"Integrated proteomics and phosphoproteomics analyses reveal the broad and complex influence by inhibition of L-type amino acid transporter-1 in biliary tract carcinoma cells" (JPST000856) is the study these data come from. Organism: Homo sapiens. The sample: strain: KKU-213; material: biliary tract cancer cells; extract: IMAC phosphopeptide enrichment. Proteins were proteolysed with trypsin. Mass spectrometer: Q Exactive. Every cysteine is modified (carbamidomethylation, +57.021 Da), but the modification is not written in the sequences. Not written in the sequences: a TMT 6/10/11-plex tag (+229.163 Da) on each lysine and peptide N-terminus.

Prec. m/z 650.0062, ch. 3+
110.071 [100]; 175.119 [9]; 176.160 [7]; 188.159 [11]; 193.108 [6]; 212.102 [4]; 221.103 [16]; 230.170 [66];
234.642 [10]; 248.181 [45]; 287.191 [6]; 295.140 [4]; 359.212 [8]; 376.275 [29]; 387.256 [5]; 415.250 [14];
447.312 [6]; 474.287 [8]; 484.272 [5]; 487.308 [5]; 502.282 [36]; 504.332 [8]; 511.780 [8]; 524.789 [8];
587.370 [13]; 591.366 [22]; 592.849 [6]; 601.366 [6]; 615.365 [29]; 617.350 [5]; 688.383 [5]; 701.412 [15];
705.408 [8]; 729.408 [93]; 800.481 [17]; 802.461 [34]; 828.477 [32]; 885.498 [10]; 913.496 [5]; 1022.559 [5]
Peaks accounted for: 376.28: y1, 504.33: y2, 591.37: y3, 705.41: y4, 802.46: y5, 287.19: b1, 415.25: b2, 502.28: b3, 615.37: b4, 729.41: b5, 828.48: b6, 487.31: y2-NH3, 688.38: y4-NH3, 885.50: y6-H3PO4, 1022.56: y7-H3PO4, 511.78: y7-H3PO4²⁺, 484.27: b3-H2O, 524.79: b8-H3PO4²⁺, 387.26: a2, 474.29: a3, 587.37: a4, 701.41: a5, 800.48: a6, 617.35: precursor-H3PO4³⁺, 212.10: int PN, 110.07: imm(H), 230.17: cleaved tag
Suggested sequence: GQSINVHT[Phospho]PNSQK
Conf.: 0.99
PTMs: phosphorylation on T8
Monoisotopic mass: 1946.9981 Da
Intensity explained: 81%
Bond coverage: 11 of 12
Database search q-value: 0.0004
Taxon: Homo sapiens